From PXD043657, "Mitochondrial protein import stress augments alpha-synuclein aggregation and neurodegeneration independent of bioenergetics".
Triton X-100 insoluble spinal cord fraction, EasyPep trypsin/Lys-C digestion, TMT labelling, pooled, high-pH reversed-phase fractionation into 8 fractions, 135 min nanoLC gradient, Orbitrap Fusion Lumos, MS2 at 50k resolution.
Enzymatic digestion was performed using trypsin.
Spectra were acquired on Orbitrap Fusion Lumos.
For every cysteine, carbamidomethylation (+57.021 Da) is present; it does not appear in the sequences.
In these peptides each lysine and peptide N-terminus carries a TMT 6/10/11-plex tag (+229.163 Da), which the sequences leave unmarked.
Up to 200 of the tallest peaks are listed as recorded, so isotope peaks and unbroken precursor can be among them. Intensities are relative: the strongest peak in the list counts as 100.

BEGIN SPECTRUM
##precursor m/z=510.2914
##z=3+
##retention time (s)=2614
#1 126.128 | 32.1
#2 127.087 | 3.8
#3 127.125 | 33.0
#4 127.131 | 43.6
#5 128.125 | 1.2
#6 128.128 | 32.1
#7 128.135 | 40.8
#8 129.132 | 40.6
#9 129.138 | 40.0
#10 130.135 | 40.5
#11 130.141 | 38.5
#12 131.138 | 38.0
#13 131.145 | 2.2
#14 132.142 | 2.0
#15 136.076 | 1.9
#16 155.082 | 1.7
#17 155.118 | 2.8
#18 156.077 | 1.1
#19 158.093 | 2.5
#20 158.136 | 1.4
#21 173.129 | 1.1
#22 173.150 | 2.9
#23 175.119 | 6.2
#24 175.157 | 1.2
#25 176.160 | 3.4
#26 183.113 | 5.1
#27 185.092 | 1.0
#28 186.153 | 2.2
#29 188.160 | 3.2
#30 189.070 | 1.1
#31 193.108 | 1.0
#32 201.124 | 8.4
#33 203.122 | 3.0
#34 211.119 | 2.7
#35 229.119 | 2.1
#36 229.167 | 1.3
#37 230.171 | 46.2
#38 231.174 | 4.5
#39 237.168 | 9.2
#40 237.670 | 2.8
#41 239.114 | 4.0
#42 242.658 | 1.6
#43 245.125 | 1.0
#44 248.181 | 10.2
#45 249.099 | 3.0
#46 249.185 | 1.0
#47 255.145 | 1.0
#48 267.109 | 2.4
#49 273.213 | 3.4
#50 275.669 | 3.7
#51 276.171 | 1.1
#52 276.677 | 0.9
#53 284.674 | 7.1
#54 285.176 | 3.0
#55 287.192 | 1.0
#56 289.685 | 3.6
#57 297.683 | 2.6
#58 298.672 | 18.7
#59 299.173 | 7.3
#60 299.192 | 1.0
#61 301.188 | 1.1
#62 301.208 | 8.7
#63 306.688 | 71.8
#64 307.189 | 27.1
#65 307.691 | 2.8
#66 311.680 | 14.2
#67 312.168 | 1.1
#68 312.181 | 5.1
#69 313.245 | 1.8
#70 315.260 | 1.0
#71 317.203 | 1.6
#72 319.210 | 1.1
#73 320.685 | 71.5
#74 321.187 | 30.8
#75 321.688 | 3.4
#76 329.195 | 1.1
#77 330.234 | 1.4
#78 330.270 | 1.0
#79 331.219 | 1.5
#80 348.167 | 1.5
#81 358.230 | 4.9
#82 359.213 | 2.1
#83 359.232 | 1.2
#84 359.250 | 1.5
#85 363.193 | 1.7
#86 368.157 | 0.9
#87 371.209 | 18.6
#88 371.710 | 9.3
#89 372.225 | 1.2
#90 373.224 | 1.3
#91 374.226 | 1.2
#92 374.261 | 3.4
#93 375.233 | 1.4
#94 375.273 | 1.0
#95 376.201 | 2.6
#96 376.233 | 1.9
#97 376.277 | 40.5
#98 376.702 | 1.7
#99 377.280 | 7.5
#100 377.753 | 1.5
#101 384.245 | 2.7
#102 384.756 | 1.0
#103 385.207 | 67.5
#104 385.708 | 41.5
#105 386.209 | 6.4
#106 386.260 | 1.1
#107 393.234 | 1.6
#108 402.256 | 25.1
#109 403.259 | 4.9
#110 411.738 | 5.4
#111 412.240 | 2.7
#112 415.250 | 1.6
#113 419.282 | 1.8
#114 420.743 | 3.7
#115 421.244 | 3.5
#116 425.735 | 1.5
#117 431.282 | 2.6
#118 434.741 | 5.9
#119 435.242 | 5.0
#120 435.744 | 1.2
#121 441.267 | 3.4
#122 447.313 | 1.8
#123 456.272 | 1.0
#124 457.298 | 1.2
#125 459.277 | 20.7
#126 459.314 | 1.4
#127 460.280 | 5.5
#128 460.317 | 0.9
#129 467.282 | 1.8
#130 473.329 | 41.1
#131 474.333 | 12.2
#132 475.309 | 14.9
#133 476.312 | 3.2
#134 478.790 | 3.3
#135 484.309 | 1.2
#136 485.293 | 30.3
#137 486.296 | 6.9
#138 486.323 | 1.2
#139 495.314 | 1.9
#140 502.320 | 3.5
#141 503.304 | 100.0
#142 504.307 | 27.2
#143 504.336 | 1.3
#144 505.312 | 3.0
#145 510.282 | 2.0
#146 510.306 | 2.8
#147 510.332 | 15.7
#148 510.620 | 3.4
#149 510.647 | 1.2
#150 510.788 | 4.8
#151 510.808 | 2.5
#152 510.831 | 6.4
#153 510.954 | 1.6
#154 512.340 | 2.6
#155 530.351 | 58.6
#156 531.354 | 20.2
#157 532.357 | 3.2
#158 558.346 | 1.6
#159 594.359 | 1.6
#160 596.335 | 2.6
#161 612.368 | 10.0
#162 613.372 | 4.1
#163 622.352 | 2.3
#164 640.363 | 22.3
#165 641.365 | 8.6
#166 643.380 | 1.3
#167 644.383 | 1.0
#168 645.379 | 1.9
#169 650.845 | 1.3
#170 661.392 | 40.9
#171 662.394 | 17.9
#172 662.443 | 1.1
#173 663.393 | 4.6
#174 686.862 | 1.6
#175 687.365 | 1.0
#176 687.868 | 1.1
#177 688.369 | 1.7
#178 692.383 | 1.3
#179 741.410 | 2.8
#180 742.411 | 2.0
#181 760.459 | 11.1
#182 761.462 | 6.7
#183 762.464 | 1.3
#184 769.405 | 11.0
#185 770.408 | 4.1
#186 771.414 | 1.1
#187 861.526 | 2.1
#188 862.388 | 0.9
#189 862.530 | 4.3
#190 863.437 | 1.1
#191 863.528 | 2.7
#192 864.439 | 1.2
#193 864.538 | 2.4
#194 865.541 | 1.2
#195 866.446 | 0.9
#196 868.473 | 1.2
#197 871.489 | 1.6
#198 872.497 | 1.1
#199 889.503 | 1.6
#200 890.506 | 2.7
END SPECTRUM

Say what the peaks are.
126.128 reporter, 127.087 int GP-28, 127.125 reporter, 127.131 reporter, 128.125 reporter, 128.128 reporter, 128.135 reporter, 129.132 reporter, 129.138 reporter, 130.135 reporter, 130.141 reporter, 131.138 reporter, 131.145 reporter, 132.142 reporter isotope, 155.082 int GP, 189.070 int MG, 201.124 int EV-28, 211.119 int TH-28, 229.119 int EV, 230.171 tag ion, 231.174 tag ion isotope, 237.168 y2(2+), 237.670 y2(2+) isotope, 239.114 int TH, 249.099 int HE-18, 267.109 int HE, 273.213 a1, 301.208 b1, 311.680 b4-18(2+), 312.181 b4-18(2+) isotope, 320.685 b4(2+), 321.187 b4(2+) isotope, 321.688 b4(2+) 2nd isotope, 359.250 y1-17, 368.157 int THE, 374.261 a2, 376.201 b5-18(2+), 376.277 y1, 376.702 b5-18(2+) isotope, 377.280 y1 isotope, 384.245 b2-18, 385.207 b5(2+), 385.708 b5(2+) isotope, 386.209 b5(2+) 2nd isotope, 402.256 b2, 403.259 b2 isotope, 425.735 b6-18(2+), 434.741 b6(2+), 435.242 b6(2+) isotope, 435.744 b6(2+) 2nd isotope, 473.329 y2, 474.333 y2 isotope, 475.309 a3, 476.312 a3 isotope, 485.293 b3-18, 486.296 b3-18 isotope, 503.304 b3, 504.307 b3 isotope, 505.312 b3 2nd isotope, 512.340 y3-18, 530.351 y3, 531.354 y3 isotope, 532.357 y3 2nd isotope, 612.368 a4, 613.372 a4 isotope, 622.352 b4-18, 640.363 b4, 641.365 b4 isotope, 643.380 y4-18, 644.383 y4-18 isotope, 661.392 y4, 662.394 y4 isotope, 663.393 y4 2nd isotope, 741.410 a5, 742.411 a5 isotope, 760.459 y5, 761.462 y5 isotope, 762.464 y5 2nd isotope, 769.405 b5, 770.408 b5 isotope, 771.414 b5 2nd isotope, 868.473 b6, 871.489 y6-18, 872.497 y6-18 isotope, 889.503 y6

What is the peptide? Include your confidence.
ATTHEVMGPK (99%)

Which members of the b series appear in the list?
b1, b2, b3, b4, b5 and b6.

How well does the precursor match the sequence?
Referenced to the computed m/z of 510.2901, the error is +2.5 ppm.